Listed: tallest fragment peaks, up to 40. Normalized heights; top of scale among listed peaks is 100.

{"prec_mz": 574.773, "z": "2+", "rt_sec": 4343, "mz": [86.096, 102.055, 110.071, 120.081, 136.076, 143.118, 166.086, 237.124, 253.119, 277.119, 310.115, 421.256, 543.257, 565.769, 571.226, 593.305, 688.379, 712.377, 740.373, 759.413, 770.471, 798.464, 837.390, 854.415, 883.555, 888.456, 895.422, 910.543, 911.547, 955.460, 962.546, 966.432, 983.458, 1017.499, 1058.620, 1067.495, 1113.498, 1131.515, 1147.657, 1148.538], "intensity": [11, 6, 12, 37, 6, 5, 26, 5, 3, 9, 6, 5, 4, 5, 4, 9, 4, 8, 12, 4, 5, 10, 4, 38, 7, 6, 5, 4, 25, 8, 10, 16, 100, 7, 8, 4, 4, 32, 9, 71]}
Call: GLIHGDFNEF (99%)
Modified residues: none | Chemical formula: C53H73N13O16 | Calculated mass: 1147.5298 Da | Intensity explained: 70% | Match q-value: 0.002 | Protein's organism: Homo sapiens | Order not shown by the fragments: G1-H4, G5-D6
What each peak is:
- immonium L/I, 86.096
- immonium E, 102.055
- immonium H, 110.071
- immonium F, 120.081
- a2, 143.118
- y1, 166.086
- y2-H2O, 277.119
- HGD internal, 310.115
- b4, 421.256
- precursor-H2O 2+, 565.769
- b6, 593.305
- a7, 712.377
- b7, 740.373
- b8-NH3, 837.390
- b8, 854.415
- a9, 955.460
- b9-NH3, 966.432
- b9, 983.458
- precursor, 1148.538
Another precursor seems to contribute: RLAEAFAEEL (2+, m/z 574.80): b6 688.379, b7 759.413, b8 888.456, b9 1017.499

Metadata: The biological material was derived from Homo sapiens. Sample details: run type: fraction series; strain: SK-N-MC expressing HLA-A*02:01; material: cells; health: Ewing sarcoma; treatment: untreated; extract: HLA class I peptides (bb7.2 immunoprecipitation); fraction: 5. Proteolytic digestion was not part of the sample preparation. Instrument = Orbitrap Fusion.